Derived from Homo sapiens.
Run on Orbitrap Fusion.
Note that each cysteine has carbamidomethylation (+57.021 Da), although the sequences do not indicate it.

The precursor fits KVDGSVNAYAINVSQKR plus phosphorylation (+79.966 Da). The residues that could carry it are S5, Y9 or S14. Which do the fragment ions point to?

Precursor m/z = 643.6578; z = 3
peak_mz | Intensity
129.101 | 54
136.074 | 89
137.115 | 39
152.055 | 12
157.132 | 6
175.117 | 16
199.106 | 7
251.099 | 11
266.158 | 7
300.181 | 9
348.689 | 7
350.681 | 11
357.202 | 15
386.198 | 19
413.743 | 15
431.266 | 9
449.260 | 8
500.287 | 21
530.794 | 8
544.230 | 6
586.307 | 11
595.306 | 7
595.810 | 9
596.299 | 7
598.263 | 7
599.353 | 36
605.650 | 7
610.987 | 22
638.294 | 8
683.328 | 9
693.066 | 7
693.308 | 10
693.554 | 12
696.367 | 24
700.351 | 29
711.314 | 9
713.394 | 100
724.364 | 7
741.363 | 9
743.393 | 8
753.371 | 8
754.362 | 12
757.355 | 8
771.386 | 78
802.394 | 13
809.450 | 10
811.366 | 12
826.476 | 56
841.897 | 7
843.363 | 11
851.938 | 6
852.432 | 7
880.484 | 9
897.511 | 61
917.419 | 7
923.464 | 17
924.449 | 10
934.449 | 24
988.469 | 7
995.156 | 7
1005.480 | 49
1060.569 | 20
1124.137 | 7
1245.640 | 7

S14 is the modified position, so the peptide reads KVDGSVNAYAINVS(+79.97)QKR. S14 accounts for y6 at 811.366, b9 at 934.449 and b10 at 1005.480, which Y9 cannot do. S14 fits b7 at 700.351, b8 at 771.386 and b10 at 1005.480; the alternative, S5, fails to.

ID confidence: firm
Annotation:
713.394,y6-H3PO4
136.074,imm Y
771.386,b8
897.511,y8-H3PO4
826.476,y7-H3PO4
1005.480,b10
599.353,y5-H3PO4
700.351,b7
934.449,b9
610.987,parent-H3PO4^3+
500.287,y4-H3PO4
1060.569,y9-H3PO4
386.198,b8^2+
175.117,y1
413.743,y7-H3PO4^2+
357.202,y6-H3PO4^2+
802.394,y15-H3PO4^2+
811.366,y6
754.362,b8-NH3
586.307,b6
350.681,b7^2+
924.449,y7
683.328,b7-NH3
431.266,y3
300.181,y5-H3PO4^2+
449.260,y8-H3PO4^2+
530.794,y9-H3PO4^2+
753.371,b8-H2O
743.393,a8
598.263,y4
852.432,y16-H3PO4^2+ M+1
917.419,b9-NH3
988.469,b10-NH3
1245.640,y11-H3PO4
851.938,y16-H3PO4^2+